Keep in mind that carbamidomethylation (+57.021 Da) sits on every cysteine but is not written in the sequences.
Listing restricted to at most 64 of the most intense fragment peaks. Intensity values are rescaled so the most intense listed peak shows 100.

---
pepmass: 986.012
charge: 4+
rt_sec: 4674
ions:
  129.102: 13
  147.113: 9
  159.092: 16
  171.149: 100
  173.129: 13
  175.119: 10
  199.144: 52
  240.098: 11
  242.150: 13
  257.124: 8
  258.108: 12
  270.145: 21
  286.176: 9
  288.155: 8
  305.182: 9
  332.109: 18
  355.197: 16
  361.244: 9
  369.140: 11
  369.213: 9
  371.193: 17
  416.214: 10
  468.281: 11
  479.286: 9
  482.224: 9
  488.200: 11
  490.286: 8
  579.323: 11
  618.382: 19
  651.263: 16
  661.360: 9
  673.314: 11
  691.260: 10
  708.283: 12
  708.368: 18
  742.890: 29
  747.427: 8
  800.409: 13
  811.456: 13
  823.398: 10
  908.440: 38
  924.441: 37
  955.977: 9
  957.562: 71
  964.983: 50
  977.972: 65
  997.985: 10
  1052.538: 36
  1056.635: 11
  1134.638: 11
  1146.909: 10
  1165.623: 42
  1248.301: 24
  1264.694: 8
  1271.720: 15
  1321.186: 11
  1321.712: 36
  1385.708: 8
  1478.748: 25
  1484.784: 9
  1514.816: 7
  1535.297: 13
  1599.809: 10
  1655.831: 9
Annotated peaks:
y1	147.113
y3	361.244
y4	490.286
y5	618.382
y6	747.427
y8	957.562
y8(2+)	479.286
y9	1056.635
y11	1271.720
y13	1514.816
y19(2+)	1134.638
y22(2+)	1321.186
y23(2+)	1385.708
y24(2+)	1478.748
y25(2+)	1535.297
y26(2+)	1599.809
b2	199.144
b3	286.176
y1-18	129.102
b4-18	355.197
b5-18	468.281
a2	171.149
int. SSL-18	270.145
int. SSL	288.155
int. QEI	371.193
int. SSLQ	416.214
immonium W	159.092
Assignment: VVSSLQQEIWEEEDLNRKEIQDSQVPLEKETLK selected as M+1
Posterior probability: 0.90
Also possible: n/a
Molecular formula: C171H279N45O61
Monoisotopic mass: 3939.0113 Da
Explained intensity: 44%
Protein match: Nestin (NES, P48681)
Organism: Homo sapiens
Neutral mass: 3940.019 Da (M+1 peak)
Order taken from the database: S4-Q7, E12-D14, L15-I20, Q21-D22, S23-Q24, P26-L27, T31-L32

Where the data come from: Derived from Homo sapiens. Sample conditions: clinical group: histologically normal; time: fetal; material: heart; extract: basic reversed-phase peptide fractionation; method: basic reversed-phase fractionation, LTQ Orbitrap Elite; fraction: 18. Cleavage enzyme: trypsin. Precursor fragmentation: HCD.